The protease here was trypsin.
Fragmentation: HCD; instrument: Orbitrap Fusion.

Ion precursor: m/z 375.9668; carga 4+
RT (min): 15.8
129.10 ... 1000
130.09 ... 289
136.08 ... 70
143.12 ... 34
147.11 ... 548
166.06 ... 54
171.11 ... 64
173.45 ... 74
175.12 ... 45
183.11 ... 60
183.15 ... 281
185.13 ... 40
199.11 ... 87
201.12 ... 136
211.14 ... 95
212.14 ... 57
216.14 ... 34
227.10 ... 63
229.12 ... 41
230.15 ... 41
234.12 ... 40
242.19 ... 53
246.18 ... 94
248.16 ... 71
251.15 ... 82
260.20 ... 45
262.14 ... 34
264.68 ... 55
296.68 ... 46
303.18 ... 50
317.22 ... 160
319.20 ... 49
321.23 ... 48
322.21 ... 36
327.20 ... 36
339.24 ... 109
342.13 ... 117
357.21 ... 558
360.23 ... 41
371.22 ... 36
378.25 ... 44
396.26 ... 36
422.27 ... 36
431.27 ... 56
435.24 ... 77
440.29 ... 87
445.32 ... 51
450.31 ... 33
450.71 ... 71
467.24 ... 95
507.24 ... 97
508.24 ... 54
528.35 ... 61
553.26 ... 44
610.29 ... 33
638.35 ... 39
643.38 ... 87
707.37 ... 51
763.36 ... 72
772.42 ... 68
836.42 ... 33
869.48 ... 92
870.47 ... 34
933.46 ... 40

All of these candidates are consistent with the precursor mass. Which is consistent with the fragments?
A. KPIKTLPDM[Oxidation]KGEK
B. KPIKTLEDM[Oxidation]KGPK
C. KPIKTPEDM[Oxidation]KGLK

Candidate C: KPIKTPEDM[Oxidation]KGLK. Matched b and y ions: 5 for A, 5 for B and 11 for C.

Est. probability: 99%
Fragment annotation:
147.11	y(1)
260.20	y(2)
317.22	y(3)
445.32	y(4)
296.68	y(5)++
707.37	y(6)
836.42	y(7)
933.46	y(8)
467.24	y(8)++
638.35	y(11)++
339.24	b(3)
129.10	y(1)-H2O
130.09	y(1)-NH3
242.19	y(2)-H2O
528.35	y(5)-CH4SO
264.68	y(5)-CH4SO++
643.38	y(6)-CH4SO
772.42	y(7)-CH4SO
869.48	y(8)-CH4SO
435.24	y(8)-CH4SO++
321.23	b(3)-H2O
322.21	b(3)-NH3
450.31	b(4)-NH3
342.13	int PED
440.29	int PIKT